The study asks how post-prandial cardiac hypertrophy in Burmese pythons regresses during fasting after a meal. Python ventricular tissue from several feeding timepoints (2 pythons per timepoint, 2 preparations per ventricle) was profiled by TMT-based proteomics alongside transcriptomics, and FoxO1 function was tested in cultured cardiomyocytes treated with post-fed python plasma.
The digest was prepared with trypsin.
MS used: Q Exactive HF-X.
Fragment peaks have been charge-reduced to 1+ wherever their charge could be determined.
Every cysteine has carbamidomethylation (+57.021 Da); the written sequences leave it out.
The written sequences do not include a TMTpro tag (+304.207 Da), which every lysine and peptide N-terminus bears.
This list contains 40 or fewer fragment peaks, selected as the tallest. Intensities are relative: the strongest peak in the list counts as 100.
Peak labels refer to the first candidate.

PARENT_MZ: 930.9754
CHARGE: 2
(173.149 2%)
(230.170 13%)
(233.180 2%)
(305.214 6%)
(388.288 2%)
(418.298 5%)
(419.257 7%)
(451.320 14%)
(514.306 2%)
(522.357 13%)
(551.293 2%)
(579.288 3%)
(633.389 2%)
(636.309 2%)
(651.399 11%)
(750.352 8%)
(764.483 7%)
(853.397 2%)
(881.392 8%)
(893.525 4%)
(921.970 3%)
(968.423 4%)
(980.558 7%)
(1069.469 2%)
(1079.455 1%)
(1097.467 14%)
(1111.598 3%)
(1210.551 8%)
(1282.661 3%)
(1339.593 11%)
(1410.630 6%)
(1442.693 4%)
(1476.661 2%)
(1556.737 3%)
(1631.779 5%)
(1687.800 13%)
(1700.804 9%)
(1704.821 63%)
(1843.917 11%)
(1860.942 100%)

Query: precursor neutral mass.
The m/z less the proton mass (1.00728), all multiplied by 2, is 1859.936 Da.

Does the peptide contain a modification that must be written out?
Nope.

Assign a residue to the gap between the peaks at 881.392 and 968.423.
The observed gap, 87.031, agrees with the residue mass of serine (S), 87.032.

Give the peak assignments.
* 451.320 = y1 +K
* 522.357 = y2 +A
* 651.399 = y3 +E
* 764.483 = y4 +I
* 893.525 = y5 +E
* 980.558 = y6 +S
* 1111.598 = y7 +M
* 1282.661 = y9 +GN
* 1442.693 = y10 +C
* 419.257 = b1 +N
* 579.288 = b2 +C
* 636.309 = b3 +G
* 750.352 = b4 +N
* 881.392 = b5 +M
* 968.423 = b6 +S
* 1097.467 = b7 +E
* 1210.551 = b8 +I
* 1339.593 = b9 +E
* 1410.630 = b10 +A
* 633.389 = y3-H2O
* 1079.455 = b7-H2O
* 551.293 = a2
* 853.397 = a5
* 1069.469 = a7
* 921.970 = p-H2O^2+
* 1860.942 = p
* 305.214 = whole tag

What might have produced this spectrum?
NCGNMSEIEAK - high

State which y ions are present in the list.
y1, y2, y3, y4, y5, y6, y7, y9 and y10.